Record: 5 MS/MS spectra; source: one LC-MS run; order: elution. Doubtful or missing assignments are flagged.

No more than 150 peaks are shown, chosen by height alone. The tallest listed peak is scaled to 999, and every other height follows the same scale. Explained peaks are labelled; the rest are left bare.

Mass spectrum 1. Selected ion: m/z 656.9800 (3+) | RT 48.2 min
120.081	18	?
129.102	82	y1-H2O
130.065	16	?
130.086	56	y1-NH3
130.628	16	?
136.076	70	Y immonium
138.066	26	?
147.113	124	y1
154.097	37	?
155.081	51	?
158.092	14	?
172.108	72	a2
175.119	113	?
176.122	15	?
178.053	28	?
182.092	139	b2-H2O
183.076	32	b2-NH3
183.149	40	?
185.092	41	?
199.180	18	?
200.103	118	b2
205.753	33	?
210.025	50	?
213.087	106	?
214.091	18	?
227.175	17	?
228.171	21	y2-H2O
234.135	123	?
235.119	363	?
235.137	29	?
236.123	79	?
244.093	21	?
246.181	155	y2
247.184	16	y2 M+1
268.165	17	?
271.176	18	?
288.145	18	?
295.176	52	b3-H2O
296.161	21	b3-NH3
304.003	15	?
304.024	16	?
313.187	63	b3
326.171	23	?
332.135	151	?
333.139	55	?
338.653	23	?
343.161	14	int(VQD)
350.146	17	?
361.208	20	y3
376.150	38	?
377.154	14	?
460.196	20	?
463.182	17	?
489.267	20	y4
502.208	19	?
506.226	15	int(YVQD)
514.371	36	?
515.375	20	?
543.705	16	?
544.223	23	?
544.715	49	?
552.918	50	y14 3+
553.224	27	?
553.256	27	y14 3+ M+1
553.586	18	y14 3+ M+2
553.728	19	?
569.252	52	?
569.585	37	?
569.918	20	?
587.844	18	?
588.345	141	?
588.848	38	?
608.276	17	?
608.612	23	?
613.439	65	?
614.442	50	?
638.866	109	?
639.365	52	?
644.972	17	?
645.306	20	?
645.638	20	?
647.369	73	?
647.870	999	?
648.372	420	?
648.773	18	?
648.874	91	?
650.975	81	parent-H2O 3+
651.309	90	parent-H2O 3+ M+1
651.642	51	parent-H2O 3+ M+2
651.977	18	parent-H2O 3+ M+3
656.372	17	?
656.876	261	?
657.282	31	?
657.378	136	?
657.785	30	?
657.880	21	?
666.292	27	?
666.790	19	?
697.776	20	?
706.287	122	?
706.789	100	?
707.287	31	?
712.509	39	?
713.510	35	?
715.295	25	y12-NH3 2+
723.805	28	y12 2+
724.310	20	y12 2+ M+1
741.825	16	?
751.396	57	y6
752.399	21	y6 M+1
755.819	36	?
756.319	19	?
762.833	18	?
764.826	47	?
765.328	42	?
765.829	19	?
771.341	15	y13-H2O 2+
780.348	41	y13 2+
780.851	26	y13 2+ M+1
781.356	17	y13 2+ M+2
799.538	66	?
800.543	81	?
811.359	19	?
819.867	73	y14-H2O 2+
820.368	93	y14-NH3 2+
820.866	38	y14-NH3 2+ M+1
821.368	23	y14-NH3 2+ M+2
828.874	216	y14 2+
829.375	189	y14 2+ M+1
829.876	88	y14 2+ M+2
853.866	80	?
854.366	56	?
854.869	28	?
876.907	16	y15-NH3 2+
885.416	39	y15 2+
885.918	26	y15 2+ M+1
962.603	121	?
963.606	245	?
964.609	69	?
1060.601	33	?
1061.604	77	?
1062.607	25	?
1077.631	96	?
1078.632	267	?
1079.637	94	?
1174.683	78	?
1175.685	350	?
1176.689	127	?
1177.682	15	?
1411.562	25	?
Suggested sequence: QAIPLDENEGIYVQDVK with a calcium ion in place of two protons (+37.947 Da) (unlocalised)
ID confidence: high, 90%

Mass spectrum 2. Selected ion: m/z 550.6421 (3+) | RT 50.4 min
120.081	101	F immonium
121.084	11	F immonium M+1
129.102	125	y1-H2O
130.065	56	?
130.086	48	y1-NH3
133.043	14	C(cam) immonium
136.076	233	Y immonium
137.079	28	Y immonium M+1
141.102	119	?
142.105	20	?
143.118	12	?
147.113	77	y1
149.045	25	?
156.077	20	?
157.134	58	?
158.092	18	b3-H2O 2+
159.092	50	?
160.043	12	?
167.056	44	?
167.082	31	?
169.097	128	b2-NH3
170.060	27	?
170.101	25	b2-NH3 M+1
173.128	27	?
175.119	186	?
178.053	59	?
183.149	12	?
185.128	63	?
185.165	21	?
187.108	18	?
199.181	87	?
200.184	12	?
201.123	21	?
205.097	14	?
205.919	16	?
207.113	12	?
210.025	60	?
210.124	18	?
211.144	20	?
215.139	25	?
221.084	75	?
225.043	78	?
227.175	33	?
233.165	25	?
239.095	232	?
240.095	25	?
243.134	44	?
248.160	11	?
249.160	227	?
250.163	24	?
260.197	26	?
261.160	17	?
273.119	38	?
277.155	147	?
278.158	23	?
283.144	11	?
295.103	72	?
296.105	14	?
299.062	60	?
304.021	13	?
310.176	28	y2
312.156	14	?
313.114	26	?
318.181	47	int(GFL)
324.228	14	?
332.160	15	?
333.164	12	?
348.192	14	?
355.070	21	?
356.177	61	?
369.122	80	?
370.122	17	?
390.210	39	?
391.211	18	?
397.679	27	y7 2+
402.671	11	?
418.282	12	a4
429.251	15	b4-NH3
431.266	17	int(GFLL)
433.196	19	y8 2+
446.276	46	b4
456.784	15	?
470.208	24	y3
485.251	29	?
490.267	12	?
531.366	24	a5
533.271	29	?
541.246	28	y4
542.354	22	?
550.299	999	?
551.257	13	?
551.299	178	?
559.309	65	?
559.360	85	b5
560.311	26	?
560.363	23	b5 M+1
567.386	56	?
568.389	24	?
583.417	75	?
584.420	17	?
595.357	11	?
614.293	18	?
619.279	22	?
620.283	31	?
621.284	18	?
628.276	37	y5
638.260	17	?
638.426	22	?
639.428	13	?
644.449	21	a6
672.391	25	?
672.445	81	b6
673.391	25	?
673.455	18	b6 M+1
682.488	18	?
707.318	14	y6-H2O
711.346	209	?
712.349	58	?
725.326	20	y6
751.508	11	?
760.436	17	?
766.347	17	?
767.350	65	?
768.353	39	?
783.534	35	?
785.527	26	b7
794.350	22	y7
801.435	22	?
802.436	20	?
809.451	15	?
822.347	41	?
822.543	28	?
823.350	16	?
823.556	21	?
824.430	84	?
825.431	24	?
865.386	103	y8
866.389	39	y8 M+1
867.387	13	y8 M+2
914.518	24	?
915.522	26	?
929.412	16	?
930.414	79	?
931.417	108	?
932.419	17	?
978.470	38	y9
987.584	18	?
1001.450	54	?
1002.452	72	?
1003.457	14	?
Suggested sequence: KGFLLLLAS(-h2o)PSAC(cam)YK
ID confidence: high, 90%
Share of listed intensity explained: 23%

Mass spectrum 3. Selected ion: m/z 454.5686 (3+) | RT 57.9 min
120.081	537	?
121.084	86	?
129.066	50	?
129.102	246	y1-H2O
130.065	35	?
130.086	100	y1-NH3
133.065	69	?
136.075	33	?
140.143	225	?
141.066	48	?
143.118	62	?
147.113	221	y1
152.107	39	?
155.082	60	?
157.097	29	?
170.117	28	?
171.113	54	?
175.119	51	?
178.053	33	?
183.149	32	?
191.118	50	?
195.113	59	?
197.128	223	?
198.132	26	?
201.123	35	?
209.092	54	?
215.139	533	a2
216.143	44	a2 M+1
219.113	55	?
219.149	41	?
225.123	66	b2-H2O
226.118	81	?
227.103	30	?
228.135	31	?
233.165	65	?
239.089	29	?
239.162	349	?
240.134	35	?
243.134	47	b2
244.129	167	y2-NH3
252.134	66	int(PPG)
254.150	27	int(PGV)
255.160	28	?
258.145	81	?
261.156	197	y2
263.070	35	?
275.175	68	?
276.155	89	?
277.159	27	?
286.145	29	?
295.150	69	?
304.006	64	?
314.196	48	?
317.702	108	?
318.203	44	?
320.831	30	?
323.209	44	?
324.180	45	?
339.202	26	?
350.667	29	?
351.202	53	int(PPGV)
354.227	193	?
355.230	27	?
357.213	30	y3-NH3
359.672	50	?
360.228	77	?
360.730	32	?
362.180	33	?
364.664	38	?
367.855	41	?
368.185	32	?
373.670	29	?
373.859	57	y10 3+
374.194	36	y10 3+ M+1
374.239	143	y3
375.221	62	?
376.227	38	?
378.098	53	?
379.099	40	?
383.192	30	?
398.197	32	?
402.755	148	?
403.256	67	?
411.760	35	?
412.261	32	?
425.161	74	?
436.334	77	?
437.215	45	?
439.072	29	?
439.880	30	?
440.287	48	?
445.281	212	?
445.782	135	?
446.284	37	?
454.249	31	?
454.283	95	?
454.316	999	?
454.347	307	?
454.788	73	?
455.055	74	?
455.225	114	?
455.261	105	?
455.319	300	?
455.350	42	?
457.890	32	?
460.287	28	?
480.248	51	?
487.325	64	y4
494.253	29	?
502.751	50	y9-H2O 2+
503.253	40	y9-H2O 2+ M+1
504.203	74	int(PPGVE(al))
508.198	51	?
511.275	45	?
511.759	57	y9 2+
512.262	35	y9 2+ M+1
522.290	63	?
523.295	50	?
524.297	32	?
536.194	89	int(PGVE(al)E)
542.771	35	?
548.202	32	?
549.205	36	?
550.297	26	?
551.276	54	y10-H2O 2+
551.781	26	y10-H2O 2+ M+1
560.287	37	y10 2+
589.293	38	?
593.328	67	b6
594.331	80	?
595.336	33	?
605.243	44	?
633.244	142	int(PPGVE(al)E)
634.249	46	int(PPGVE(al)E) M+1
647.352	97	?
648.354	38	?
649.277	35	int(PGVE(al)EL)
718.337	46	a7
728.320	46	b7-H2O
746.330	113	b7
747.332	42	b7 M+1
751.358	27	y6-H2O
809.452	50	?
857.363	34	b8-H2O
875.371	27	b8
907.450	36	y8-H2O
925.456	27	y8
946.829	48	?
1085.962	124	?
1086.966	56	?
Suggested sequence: ELPPGVEELLNK and an aluminium ion in place of three protons (+23.958 Da), position not fixed by the fragments
ID confidence: high, 90%

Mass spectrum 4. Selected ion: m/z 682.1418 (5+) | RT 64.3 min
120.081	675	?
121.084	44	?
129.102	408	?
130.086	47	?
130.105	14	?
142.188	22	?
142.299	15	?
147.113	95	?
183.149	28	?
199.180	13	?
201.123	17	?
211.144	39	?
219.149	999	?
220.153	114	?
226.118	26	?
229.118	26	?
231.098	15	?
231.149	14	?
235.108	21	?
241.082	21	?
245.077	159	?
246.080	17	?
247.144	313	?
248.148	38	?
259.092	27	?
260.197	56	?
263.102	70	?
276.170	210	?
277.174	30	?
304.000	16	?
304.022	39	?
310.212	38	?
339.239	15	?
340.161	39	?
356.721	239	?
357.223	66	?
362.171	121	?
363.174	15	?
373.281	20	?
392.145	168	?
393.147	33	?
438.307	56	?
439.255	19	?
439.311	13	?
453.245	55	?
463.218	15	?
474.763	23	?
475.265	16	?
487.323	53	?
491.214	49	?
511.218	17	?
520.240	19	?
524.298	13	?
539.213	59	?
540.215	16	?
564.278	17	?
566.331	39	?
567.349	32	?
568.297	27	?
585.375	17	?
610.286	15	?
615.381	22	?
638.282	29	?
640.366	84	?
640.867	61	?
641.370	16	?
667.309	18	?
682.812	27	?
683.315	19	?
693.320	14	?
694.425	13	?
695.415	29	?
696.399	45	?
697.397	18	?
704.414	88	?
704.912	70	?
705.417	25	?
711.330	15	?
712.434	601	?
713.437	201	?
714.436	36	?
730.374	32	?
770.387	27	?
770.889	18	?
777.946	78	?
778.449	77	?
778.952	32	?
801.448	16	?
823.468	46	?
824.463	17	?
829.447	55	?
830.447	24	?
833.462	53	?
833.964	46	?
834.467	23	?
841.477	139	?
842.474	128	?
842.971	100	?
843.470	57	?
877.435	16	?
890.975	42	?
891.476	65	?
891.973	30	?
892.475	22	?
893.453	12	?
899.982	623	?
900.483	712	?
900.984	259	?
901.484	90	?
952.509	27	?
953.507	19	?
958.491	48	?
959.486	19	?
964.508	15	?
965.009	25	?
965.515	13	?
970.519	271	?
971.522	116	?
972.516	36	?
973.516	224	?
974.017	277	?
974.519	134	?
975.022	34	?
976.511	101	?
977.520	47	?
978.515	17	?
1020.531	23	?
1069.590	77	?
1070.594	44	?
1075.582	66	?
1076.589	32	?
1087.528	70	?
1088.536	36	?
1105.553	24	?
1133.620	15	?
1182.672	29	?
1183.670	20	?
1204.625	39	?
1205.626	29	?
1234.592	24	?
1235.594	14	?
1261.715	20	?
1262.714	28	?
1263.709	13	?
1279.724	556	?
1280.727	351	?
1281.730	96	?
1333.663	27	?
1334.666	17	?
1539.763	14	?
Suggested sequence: unknown

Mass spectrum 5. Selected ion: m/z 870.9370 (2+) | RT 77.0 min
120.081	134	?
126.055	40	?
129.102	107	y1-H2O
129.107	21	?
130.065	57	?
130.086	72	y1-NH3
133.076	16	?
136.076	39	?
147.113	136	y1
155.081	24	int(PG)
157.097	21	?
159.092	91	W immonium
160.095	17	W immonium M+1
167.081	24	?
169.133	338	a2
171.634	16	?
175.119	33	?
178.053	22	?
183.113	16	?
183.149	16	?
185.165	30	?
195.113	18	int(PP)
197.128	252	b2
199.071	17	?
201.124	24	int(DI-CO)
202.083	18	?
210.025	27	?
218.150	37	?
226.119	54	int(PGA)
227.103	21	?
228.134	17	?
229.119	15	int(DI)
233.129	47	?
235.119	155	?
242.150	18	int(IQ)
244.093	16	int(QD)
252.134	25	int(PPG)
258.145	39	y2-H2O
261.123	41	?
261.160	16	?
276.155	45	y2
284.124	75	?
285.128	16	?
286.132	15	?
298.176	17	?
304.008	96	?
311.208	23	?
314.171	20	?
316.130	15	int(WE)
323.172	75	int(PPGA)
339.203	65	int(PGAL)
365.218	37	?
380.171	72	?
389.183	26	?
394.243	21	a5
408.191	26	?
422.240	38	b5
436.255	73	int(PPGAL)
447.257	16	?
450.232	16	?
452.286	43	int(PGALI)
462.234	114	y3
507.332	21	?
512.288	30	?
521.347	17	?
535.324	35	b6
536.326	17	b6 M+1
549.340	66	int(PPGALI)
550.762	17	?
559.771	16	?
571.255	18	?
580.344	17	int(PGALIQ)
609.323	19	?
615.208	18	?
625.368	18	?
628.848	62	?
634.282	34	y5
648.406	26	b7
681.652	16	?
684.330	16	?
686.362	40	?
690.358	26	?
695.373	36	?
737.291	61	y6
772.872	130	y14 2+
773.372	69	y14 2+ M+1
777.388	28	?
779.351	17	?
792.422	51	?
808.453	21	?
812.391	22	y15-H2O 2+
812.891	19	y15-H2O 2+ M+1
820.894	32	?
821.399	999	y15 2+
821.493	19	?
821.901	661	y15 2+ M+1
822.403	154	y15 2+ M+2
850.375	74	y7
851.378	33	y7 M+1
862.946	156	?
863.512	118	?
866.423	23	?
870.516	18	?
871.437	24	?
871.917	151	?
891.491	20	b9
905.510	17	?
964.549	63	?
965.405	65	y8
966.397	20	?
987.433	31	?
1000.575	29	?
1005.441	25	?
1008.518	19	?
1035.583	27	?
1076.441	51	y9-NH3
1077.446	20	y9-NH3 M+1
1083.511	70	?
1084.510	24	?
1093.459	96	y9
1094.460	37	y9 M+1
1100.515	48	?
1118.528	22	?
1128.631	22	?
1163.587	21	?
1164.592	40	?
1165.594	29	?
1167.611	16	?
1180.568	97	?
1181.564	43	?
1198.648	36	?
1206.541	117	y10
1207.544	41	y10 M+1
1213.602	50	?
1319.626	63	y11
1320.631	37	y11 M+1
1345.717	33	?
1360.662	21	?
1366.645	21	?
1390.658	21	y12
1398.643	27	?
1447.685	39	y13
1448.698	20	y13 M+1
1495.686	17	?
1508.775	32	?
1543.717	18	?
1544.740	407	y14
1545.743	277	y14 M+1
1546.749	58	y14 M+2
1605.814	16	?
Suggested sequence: VPPGALIQDICGDWEK
ID confidence: very high, 99%
Share of listed intensity explained: 63%

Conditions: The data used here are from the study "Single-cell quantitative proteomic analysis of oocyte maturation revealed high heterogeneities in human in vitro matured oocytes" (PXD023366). Material from Homo sapiens was analysed. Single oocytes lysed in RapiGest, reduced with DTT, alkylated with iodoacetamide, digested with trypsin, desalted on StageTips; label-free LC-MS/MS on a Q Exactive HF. Experimental condition: material: oocyte (single cell); time: germinal vesicle stage; treatment: none (immature). Enzymatic digestion was performed using trypsin. Acquisition details: instrument Q Exactive HF, fragmentation HCD.